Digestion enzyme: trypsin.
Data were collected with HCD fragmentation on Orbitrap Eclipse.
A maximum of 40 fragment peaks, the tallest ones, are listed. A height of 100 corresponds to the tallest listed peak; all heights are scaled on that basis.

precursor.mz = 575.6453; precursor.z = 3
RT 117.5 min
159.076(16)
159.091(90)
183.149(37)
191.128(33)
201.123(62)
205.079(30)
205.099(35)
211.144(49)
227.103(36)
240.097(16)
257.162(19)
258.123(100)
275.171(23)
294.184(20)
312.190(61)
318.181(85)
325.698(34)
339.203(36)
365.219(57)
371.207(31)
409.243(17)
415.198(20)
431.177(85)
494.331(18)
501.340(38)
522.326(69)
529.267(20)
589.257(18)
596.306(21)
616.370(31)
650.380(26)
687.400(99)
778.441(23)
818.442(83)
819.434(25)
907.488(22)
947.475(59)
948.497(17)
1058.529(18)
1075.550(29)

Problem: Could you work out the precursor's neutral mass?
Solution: Evaluating 3 × (m/z − 1.00728) gives 1723.914 Da.

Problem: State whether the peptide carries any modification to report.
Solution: Modifications to report: none.

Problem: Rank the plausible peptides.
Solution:
#1 PLTPLQQEMADLLQK [confident, 99%]

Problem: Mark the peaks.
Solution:
* 183.149 = a2
* 211.144 = b2
* 257.162 = y2-H2O
* 275.171 = y2
* 294.184 = b3-H2O
* 312.190 = b3
* 339.203 = int(PLQ)
* 409.243 = b4
* 494.331 = a5
* 501.340 = y4
* 522.326 = b5
* 529.267 = y9-H2O++
* 596.306 = int(PLQQE)
* 616.370 = y5
* 650.380 = b6
* 687.400 = y6
* 778.441 = b7
* 818.442 = y7
* 907.488 = b8
* 947.475 = y8
* 1058.529 = y9-NH3
* 1075.550 = y9

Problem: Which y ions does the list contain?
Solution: y2, y4, y5, y6, y7, y8 and y9.

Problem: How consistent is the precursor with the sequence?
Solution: The error is -2.2 ppm, given a calculated m/z of 575.6466.

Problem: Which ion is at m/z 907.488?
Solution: m/z 907.488 is identified as b8, representing the first 8 residues (PLTPLQQE), charge 1+.

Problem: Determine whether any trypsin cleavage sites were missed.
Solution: None present.